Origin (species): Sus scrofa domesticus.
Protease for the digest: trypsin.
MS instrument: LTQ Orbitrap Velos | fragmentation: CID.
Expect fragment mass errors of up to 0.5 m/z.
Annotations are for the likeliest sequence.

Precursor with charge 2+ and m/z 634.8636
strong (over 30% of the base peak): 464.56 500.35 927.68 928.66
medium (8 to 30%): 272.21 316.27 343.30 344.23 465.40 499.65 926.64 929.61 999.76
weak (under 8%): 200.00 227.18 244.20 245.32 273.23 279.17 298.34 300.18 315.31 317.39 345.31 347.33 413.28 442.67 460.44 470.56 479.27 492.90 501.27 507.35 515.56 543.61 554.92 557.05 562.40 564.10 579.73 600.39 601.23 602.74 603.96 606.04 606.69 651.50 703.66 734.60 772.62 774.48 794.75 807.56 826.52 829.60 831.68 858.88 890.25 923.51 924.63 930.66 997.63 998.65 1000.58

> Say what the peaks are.
272.21 (y2); 343.30 (y3); 499.65 (b10++); 500.35 (y10++); 926.64 (b9); 928.66 (y9); 929.61 (y9 iso1); 997.63 (b10); 999.76 (y10); 1000.58 (y10 iso1)

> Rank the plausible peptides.
(ac)-ARATGLRSAAPR (confidence 95%)

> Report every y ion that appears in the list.
y2, y3, y9 and y10.

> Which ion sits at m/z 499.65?
Assignment for m/z 499.65: b10++, i.e. the first 10 residues (ARATGLRSAA), charge 2+.

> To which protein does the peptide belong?
Stromelysin-3 (MMP11, A0A8D0MUM1), residues 2 to 13.